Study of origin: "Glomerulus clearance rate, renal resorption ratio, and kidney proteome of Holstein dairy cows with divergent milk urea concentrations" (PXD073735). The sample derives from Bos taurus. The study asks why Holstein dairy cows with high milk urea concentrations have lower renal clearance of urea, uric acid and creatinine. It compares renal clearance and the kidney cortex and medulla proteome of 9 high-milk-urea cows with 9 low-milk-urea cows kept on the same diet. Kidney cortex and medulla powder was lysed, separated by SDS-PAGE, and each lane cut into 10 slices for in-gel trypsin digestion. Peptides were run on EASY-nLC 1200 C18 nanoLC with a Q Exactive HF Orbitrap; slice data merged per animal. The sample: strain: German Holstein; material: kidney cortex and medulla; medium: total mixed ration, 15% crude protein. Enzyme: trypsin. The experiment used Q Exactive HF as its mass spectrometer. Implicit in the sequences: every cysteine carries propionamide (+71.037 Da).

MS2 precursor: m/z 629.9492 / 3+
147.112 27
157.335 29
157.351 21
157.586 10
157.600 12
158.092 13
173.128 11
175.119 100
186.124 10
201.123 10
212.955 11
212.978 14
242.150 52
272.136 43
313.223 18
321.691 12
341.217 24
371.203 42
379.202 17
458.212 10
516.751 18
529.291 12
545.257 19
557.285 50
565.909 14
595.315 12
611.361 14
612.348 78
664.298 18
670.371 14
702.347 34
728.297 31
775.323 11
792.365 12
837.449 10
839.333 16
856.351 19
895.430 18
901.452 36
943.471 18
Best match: GRPM(ox)VISSGMQSM(ox)DTMK
Match probability: 0.75
Alternative assignments: GRPM(ox)VISSGMQSMDTM(ox)K (confidence 0.15)
The fragments leave the site open.
Taxon: Bos taurus; Measured neutral mass: 1886.826 Da
Peaks accounted for (best match): b5 (557.285), b9 (901.452), y6 (728.297), y1 (147.112), y7 (856.351), b10++ (516.751), y6-CH4SO (664.298), y3 (379.202), y7-NH3 (839.333), b6 (670.371), a5 (529.291), b4 (458.212)